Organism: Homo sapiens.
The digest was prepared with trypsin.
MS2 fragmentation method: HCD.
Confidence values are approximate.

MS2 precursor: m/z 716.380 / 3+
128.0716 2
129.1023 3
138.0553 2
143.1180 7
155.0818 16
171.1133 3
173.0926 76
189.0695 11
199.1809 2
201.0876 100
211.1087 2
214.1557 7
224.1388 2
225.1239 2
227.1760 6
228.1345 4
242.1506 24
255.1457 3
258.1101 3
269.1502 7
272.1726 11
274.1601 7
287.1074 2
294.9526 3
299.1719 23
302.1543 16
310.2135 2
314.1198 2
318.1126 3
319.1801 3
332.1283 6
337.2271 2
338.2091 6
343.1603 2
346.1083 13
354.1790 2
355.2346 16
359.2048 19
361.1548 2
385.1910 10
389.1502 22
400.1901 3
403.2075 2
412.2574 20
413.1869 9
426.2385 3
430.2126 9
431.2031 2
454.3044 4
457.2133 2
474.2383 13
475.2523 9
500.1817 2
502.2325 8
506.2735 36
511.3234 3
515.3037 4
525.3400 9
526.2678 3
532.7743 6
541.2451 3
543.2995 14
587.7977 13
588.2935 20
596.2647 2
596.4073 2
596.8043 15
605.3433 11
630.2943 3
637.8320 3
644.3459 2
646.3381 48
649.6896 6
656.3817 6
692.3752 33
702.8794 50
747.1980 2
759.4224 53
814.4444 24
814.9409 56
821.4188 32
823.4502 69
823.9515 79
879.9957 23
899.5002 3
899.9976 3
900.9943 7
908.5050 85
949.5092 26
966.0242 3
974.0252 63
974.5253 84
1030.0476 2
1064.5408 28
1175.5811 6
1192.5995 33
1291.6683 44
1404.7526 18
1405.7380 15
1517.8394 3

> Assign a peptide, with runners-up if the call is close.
{"AEMGIQLIVQDKESVFSPR": 0.99}

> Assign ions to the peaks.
[(143.1180, "int GI-CO"), (171.1133, "int GI"), (173.0926, "a2"), (189.0695, "int MG"), (199.1809, "int LI-CO"), (201.0876, "b2"), (214.1557, "int IQ-CO"), (227.1760, "int LI"), (228.1345, "int VQ"), (242.1506, "int IQ"), (255.1457, "y2-NH3"), (272.1726, "y2"), (299.1719, "int GIQ"), (302.1543, "int MGI"), (314.1198, "b3-H2O"), (318.1126, "int EMG"), (332.1283, "b3"), (343.1603, "int VQD"), (355.2346, "int IQL"), (359.2048, "y3"), (361.1548, "a4"), (389.1502, "b4"), (412.2574, "int GIQL"), (430.2126, "int MGIQ"), (454.3044, "int QLIV"), (474.2383, "a5"), (502.2325, "b5"), (506.2735, "y4"), (532.7743, "y9(2+)"), (587.7977, "y10-H2O(2+)"), (588.2935, "y10-NH3(2+)"), (596.8043, "y10(2+)"), (605.3433, "y5"), (630.2943, "b6"), (646.3381, "y11(2+)"), (649.6896, "y17(3+)"), (692.3752, "y6"), (702.8794, "y12(2+)"), (759.4224, "y13(2+)"), (814.4444, "y14-H2O(2+)"), (814.9409, "y14-NH3(2+)"), (821.4188, "y7"), (823.4502, "y14(2+)"), (823.9515, "y14(2+) M+1"), (879.9957, "y15(2+)"), (899.5002, "y16-H2O(2+)"), (899.9976, "y16-NH3(2+)"), (908.5050, "y16(2+)"), (949.5092, "y8"), (974.0252, "y17(2+)"), (974.5253, "y17(2+) M+1"), (1064.5408, "y9"), (1175.5811, "y10-NH3"), (1192.5995, "y10"), (1291.6683, "y11"), (1404.7526, "y12"), (1517.8394, "y13")]